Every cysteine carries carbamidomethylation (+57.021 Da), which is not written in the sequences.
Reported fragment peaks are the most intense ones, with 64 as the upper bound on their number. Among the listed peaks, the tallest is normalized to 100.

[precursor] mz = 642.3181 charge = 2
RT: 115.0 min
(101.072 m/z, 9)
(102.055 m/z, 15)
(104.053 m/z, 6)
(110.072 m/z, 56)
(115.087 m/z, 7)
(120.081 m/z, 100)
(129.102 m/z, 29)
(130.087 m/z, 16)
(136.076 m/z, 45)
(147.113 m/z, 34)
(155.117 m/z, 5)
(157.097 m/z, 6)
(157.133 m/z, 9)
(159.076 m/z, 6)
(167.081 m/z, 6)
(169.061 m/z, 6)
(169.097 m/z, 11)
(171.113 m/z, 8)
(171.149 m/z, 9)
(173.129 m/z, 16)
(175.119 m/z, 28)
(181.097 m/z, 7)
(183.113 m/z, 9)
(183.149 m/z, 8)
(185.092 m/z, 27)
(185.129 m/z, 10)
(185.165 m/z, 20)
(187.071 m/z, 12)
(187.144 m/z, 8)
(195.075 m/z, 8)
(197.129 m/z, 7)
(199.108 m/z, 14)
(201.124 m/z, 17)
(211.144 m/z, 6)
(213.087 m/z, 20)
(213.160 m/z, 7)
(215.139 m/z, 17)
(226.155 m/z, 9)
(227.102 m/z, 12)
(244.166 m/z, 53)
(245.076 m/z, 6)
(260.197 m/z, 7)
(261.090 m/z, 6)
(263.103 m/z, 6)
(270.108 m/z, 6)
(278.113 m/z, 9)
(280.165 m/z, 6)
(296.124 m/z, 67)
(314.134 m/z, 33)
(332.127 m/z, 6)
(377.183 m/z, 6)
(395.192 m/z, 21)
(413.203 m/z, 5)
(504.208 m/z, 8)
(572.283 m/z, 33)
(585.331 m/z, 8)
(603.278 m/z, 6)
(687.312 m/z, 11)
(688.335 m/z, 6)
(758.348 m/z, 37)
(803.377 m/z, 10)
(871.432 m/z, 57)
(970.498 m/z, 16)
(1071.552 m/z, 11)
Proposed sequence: DPTVIADFSYR
Chance of being right: 99%
PTMs: none
Precursor error: +1.8 ppm
Share of listed intensity explained: 61%
Bonds covered: 7 of 10
Protein: Serpentine Receptor, class R (srr-4, H2KYR4)
Position in protein: 235-245
Interpreted peaks:
* 120.081 = imm(F)
* 136.076 = imm(Y)
* 157.133 = int. IA-CO
* 159.076 = int. AD-CO
* 171.113 = int. PT-CO
* 173.129 = int. TV-CO
* 175.119 = y1
* 181.097 = int. PT-H2O
* 183.113 = int. TV-H2O
* 185.092 = a2
* 185.129 = int. IA
* 185.165 = int. VI-CO
* 187.071 = int. AD
* 195.075 = b2-H2O
* 199.108 = int. PT
* 201.124 = int. TV
* 213.087 = b2
* 213.160 = int. VI
* 263.103 = int. DF
* 296.124 = b3-H2O
* 314.134 = b3
* 395.192 = b4-H2O
* 413.203 = b4
* 572.283 = y4
* 687.312 = y5
* 758.348 = y6
* 871.432 = y7
* 970.498 = y8
* 1071.552 = y9

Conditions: Species in the dataset: Caenorhabditis elegans and Homo sapiens. Proteins were proteolysed with trypsin. Spectra from Q Exactive HF, fragmentation method HCD.